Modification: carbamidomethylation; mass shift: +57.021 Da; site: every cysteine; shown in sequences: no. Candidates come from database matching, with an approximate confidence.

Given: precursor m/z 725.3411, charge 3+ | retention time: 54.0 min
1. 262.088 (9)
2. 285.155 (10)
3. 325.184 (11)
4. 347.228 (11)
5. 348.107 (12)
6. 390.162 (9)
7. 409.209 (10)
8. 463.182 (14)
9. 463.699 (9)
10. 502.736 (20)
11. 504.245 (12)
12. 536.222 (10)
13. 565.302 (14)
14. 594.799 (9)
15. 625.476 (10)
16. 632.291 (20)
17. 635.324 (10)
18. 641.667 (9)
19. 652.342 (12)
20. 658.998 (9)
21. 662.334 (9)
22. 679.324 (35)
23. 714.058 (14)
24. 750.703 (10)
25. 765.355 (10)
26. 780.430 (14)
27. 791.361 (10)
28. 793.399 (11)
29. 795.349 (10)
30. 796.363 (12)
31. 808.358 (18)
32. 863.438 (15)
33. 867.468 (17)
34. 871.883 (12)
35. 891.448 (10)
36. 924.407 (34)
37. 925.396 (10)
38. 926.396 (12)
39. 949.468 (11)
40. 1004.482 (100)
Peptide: FCPAGVYEFVPVEQGDGFR (90%)
Mods: only the fixed ones
Formula: C100H140N24O29S
Calculated mass: 2172.9939 Da
Bonds covered: 6 of 18
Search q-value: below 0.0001
Source protein: Electron transfer flavoprotein-ubiquinone oxidoreductase, mitochondrial (ETFDH, Q16134)
Protein positions: 560-578
Observed mass: 2173.001 Da
Residues whose order the peaks leave open: F1-V6, F9-V10, P11-V12, Q14-R19
Identified fragments: {"502.736": "y9++", "632.291": "b6", "679.324": "y6", "795.349": "b7", "808.358": "y7", "924.407": "b8", "1004.482": "y9"}

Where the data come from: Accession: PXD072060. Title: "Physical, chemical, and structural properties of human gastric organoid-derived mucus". Species in the dataset: Homo sapiens and Sus scrofa domesticus. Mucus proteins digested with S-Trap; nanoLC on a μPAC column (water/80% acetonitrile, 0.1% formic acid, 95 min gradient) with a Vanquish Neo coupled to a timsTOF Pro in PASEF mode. For digestion, trypsin was used. The data come from Bruker Daltonics timsTOF series.